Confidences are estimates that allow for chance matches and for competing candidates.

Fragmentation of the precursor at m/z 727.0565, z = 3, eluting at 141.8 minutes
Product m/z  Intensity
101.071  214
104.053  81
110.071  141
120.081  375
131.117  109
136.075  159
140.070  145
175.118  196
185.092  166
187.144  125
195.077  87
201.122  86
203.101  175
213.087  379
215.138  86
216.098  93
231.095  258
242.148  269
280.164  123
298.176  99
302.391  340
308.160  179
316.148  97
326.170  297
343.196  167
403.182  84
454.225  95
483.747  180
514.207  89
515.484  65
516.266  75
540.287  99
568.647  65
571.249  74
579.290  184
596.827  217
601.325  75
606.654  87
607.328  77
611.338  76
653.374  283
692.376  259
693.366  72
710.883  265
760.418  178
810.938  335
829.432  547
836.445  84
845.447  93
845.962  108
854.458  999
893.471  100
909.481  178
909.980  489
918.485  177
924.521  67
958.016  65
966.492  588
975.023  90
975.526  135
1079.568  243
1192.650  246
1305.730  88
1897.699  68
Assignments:
ion	m/z
y1 +R	175.118
y4 +FQE	579.290
y5 +I	692.376
y6 +H	829.432
y7 +H	966.492
y7^2	483.747
y8 +L	1079.568
y8^2	540.287
y9 +L	1192.650
y9^2	596.827
y10 +I	1305.730
y10^2	653.374
y11^2 +D	710.883
y12^2 +V	760.418
y13^2 +T	810.938
y14^2 +S	854.458
y15^2 +Q	918.485
y16^2 +L	975.023
b2 +ET	231.095
y14-H2O^2	845.447
y15-H2O^2	909.481
y15-NH3^2	909.980
b2-H2O	213.087
b3-H2O	326.170
b4-H2O	454.225
a2	203.101
int. TL-CO	187.144
int. TV	201.122
int. TL	215.138
int. QS	216.098
int. LQ	242.148
int. TVD	316.148
int. TLQ	343.196
int. STVD	403.182
imm(Q)	101.071
imm(H)	110.071
imm(F)	120.081
y14-H2O^2 13C	845.962
y16^2 13C	975.526
Call: ETLQSTVDILLHHIFQER
Match confidence: near certain
PTMs: none; Elemental formula: C97H155N27O30; Calculated monoisotopic mass: 2178.1433 Da; Precursor mass error: +2.0 ppm; Intensity explained: 78%; Backbone bonds with an ion: 14 of 17; Source protein: Sacsin (Sacs, Q9JLC8); Taxon: Mus musculus; Observed mass: 2178.148 Da; Order taken from the database: E1-T2, F15-E17

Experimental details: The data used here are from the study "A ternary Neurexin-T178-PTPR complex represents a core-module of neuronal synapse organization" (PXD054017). Species listed for the study: Mus musculus and Rattus norvegicus. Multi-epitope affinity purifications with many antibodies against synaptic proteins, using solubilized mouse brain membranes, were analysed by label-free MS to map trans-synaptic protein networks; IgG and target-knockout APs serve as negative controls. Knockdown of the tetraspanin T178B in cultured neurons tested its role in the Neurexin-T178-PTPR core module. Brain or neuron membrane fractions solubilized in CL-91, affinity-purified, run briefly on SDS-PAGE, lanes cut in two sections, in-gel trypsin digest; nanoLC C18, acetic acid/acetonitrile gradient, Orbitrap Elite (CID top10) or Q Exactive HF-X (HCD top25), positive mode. Recorded for this sample: material: brain membrane fraction; treatment: none (input membranes); method: Q Exactive HF-X, HCD top25. Proteolytic enzyme: trypsin. These are HCD spectra.